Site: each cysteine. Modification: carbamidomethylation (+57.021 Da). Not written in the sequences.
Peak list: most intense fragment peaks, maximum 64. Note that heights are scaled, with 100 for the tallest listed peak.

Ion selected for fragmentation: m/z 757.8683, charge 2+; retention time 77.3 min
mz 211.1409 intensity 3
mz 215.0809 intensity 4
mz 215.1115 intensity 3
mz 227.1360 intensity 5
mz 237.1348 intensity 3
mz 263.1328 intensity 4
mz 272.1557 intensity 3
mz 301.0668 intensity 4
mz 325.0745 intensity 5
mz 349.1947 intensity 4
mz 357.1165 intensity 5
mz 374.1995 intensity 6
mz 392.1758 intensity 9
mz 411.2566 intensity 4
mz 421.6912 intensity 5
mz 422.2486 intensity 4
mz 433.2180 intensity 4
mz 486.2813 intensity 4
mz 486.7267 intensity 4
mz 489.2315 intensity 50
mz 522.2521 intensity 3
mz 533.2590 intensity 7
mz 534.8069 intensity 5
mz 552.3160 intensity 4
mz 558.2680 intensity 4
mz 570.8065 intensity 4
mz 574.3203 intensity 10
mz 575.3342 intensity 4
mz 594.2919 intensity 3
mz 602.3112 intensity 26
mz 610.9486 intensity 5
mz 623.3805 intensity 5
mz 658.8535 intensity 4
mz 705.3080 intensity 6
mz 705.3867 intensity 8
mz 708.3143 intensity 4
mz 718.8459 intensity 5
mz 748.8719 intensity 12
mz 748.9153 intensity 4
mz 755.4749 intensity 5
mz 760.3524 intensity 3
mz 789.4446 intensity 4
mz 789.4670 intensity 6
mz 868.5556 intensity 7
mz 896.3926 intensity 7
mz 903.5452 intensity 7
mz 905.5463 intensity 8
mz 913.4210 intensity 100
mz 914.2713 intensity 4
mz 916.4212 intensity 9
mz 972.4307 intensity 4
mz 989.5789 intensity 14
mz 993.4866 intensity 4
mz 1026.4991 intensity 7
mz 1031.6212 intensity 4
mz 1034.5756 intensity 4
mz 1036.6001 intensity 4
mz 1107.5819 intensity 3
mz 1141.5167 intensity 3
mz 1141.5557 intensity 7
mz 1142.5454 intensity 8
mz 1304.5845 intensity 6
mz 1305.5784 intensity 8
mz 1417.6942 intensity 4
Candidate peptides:
1) PLYDIPYMFEAR (0.99)
Modifications: none; Molecular formula: C72H103N15O19S; Precursor error: -3.6 ppm; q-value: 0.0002; Protein: Staphylococcal nuclease domain-containing protein 1 (SND1, Q7KZF4); Protein's organism: Homo sapiens; Stretches of unproven order: P6-M8, F9-R12
Labelled peaks: 913.4210 y7; 1026.4991 y8 +I; 1141.5167 y9 +D; 1304.5845 y10 +Y; 1417.6942 y11 +L; 211.1409 b2 +PL; 374.1995 b3 +Y; 489.2315 b4 +D; 602.3112 b5 +I; 993.4866 b8 +PYM; 896.3926 y7-NH3; 574.3203 a5; 748.8719 prec-H2O++; 392.1758 int(LYD); 1305.5784 y10 13C

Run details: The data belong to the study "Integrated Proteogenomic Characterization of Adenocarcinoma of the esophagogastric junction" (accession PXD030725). The biological material was derived from Homo sapiens. Experimental condition: material: esophagogastric junction tissue. Protease used: trypsin. The instrument used was autoflex.